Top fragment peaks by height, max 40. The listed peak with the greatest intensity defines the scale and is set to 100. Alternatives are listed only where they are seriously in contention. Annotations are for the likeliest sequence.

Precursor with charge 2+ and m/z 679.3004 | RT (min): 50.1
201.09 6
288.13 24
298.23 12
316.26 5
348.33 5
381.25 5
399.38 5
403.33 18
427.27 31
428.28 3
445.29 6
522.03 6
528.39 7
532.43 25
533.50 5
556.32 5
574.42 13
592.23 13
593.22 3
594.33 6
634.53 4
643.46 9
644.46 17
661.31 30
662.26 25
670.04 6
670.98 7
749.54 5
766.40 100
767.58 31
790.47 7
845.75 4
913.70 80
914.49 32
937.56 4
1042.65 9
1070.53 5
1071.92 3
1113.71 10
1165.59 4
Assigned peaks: 403.33 y3, 532.43 y4, 766.40 y6, 913.70 y7, 1042.65 y8, 522.03 y8++, 1113.71 y9, 316.26 b3, 445.29 b4, 592.23 b5, 1070.53 b9, 749.54 y6-NH3, 298.23 b3-H2O, 427.27 b4-H2O, 574.42 b5-H2O, 661.31 b6-H2O, 937.56 b8-H2O, 1165.59 b10-H2O, 288.13 y2 or a3, 428.28 b4-H2O M+1, 533.50 y4 M+1, 593.22 b5 M+1, 767.58 y6 M+1
Candidates:
- EDAEFSFEDLR - 99%
Chemical formula: C59H84N14O23
Share of listed intensity explained: 74%
Bond coverage: 7 of 10
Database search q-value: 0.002
Order taken from the database: E1-D2, S6-F7, L10-R11

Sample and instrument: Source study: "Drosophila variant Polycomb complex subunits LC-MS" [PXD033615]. Formaldehyde-crosslinked nuclear extracts from 12-24 h embryos; tandem IgG and streptavidin affinity purification of tagged baits; on-bead trypsin digestion; C18 StageTip desalting; LC-MS/MS on Orbitrap Velos Pro, Elite or Exploris 480. Digest: trypsin. Precursor fragmentation: CID. Expect fragment mass errors of up to 0.5 m/z.